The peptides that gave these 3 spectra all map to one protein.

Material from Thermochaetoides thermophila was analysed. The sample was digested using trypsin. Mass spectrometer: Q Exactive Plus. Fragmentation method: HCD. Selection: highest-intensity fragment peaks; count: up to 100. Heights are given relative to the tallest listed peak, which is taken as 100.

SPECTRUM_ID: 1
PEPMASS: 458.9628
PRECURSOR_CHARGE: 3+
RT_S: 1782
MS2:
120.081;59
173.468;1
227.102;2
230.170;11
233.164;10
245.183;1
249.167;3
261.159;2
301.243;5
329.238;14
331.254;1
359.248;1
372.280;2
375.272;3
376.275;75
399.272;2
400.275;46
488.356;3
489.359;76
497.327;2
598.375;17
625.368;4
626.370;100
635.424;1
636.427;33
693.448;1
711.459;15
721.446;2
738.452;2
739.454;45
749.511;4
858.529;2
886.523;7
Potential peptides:
  (+229.16)-VAPELFLK(+229.16) [99%]
Interpreted peaks:
- 120.081: F immonium
- 227.102: internal PE
- 230.170: tag ion
- 233.164: internal LF-CO
- 245.183: y2^2
- 261.159: internal LF
- 301.243: a1
- 329.238: b1
- 359.248: y1-NH3
- 372.280: a2
- 376.275: y1
- 400.275: b2
- 489.359: y2
- 497.327: b3
- 598.375: a4
- 626.370: b4
- 636.427: y3
- 711.459: a5
- 721.446: b5-H2O
- 739.454: b5
- 749.511: y4
- 858.529: a6
- 886.523: b6

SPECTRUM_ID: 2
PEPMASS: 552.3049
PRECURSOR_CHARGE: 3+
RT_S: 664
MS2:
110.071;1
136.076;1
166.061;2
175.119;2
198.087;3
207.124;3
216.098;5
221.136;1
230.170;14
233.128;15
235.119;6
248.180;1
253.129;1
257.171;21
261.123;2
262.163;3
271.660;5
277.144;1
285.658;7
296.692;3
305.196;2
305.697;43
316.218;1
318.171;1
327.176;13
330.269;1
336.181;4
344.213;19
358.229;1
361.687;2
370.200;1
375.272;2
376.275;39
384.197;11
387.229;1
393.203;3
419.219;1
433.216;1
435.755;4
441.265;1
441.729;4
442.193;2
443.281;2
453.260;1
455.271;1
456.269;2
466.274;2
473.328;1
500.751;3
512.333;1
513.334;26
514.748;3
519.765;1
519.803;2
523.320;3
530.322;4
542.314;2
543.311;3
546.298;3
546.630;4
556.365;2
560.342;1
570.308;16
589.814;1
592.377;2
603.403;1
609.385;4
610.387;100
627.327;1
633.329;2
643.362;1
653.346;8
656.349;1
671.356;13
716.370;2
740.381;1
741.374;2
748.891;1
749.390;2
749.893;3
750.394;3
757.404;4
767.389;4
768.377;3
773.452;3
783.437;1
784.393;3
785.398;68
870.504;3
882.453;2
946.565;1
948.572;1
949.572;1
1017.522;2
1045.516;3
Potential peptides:
  (+229.16)-NPETNPYPHK(+229.16) [99%]
Interpreted peaks:
- 110.071: H immonium
- 136.076: Y immonium
- 198.087: internal TN-H2O
- 207.124: internal PH-CO
- 216.098: internal TN
- 230.170: tag ion
- 233.128: internal PY-CO
- 235.119: internal PH
- 257.171: y2^2
- 261.123: internal PY
- 305.697: y3^2
- 316.218: a1
- 344.213: b1
- 376.275: y1
- 387.229: y4^2
- 435.755: y5^2
- 441.265: b2
- 442.193: internal PETN
- 513.334: y2
- 542.314: a3
- 546.298: prec-H2O^3
- 546.630: prec-NH3^3
- 570.308: b3
- 592.377: y3-H2O
- 610.387: y3
- 643.362: a4
- 653.346: b4-H2O
- 656.349: y9^2
- 671.356: b4
- 757.404: a5
- 767.389: b5-H2O
- 768.377: b5-NH3
- 773.452: y4
- 785.398: b5
- 870.504: y5
- 882.453: b6
- 1017.522: a7
- 1045.516: b7

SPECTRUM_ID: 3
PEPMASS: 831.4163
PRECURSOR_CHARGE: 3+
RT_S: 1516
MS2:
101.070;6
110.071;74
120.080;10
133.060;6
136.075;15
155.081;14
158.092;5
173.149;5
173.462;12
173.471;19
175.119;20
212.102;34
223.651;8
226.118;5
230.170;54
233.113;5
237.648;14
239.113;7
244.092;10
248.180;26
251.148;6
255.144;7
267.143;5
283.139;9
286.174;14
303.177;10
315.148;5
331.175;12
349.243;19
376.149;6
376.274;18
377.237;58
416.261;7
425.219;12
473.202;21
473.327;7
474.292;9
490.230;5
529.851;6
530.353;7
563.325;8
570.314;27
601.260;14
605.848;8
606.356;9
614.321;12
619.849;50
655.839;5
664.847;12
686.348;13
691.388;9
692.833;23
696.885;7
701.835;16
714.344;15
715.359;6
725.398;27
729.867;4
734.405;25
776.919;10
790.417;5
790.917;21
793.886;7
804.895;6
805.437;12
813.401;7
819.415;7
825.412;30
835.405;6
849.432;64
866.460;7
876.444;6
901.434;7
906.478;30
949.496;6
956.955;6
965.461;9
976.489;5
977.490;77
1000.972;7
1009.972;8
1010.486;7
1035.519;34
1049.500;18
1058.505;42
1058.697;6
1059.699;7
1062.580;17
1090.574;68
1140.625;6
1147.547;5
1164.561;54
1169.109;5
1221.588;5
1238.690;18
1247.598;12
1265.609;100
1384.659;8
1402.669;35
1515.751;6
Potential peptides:
  (+229.16)-FPPYDQLHTEETNQFLQR [99%]
Interpreted peaks:
- 101.070: Q immonium
- 110.071: H immonium
- 120.080: F immonium
- 136.075: Y immonium
- 158.092: y1-NH3
- 175.119: y1
- 230.170: tag ion
- 239.113: internal HT
- 244.092: internal DQ
- 251.148: internal LH
- 303.177: y2
- 349.243: a1
- 376.149: internal PYD
- 377.237: b1
- 416.261: y3
- 473.202: internal PPYD
- 474.292: b2
- 563.325: y4
- 601.260: internal PPYDQ
- 614.321: b8^2
- 655.839: b9-H2O^2
- 664.847: b9^2
- 691.388: y5
- 692.833: y11-H2O^2
- 701.835: y11^2
- 714.344: internal PPYDQL
- 734.405: b4
- 793.886: b11^2
- 805.437: y6
- 813.401: y13-H2O^2
- 825.412: prec-H2O^3
- 835.405: b12-H2O^2
- 849.432: b5
- 901.434: b13^2
- 906.478: y7
- 949.496: a6
- 956.955: b14-NH3^2
- 965.461: b14^2
- 977.490: b6
- 1000.972: y16-H2O^2
- 1009.972: y16^2
- 1035.519: y8
- 1049.500: y17-H2O^2
- 1058.505: y17^2
- 1062.580: a7
- 1090.574: b7
- 1164.561: y9
- 1247.598: y10-H2O
- 1265.609: y10
- 1384.659: y11-H2O
- 1402.669: y11
- 1515.751: y12

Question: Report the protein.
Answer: Probable lysine--tRNA ligase, cytoplasmic (CTHT_0044380, G0S934, Chaetomium thermophilum).

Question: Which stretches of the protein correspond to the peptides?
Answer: NPETNPYPHK (103-112), VAPELFLK (317-324), FPPYDQLHTEETNQFLQR (425-442).

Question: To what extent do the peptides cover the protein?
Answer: The peptides cover 36 of the 656 residues, i.e. 5%.